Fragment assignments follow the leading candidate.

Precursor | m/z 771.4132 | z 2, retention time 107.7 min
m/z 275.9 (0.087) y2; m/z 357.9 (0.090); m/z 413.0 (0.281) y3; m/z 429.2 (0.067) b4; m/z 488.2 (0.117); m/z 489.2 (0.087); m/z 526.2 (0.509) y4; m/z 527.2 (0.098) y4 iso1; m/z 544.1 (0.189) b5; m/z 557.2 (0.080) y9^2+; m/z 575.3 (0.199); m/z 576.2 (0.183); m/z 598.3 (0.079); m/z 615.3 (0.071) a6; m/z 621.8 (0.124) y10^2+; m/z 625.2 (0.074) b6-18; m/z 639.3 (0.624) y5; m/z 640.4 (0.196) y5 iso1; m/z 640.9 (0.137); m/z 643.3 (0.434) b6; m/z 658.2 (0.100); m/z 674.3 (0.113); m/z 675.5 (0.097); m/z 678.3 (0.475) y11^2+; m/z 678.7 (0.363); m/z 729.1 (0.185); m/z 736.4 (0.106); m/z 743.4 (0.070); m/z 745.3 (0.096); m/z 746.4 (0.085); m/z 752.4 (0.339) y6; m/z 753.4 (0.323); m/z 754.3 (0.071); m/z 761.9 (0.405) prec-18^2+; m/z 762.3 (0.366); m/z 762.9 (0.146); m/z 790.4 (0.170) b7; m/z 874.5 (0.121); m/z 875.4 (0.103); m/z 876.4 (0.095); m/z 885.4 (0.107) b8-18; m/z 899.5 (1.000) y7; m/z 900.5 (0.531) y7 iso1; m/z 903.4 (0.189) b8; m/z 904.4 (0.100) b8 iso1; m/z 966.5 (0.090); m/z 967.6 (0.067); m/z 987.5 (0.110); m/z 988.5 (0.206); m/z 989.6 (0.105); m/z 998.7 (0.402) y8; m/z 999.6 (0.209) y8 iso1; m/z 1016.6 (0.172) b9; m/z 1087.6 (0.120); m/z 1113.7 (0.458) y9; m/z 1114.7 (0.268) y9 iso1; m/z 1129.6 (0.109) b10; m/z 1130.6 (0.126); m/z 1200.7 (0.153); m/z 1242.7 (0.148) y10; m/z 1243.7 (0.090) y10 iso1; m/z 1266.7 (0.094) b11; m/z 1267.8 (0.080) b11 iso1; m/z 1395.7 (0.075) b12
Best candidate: ADLEDVFILLHEK
Conf.: very strong
Mods: none
Formula: C71H112N16O22
Theoretical neutral mass: 1540.8137 Da
Error: -1.2 ppm
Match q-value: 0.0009
Observed mass: 1540.812 Da
Termini: one end was not made by the enzyme
Residues the ladder does not order: A1-D2

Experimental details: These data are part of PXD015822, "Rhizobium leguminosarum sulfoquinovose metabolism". Source organism: Rhizobium cf. leguminosarum. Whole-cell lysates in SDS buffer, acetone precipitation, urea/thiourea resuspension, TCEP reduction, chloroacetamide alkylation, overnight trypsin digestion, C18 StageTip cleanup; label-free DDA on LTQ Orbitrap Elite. Conditions of this sample: material: whole cell lysate; treatment: sulfoquinovose. For digestion, trypsin was used. The measurements used LTQ Orbitrap Elite as the mass spectrometer and CID for fragmentation. MS2 resolution: low (0.5 m/z tolerance).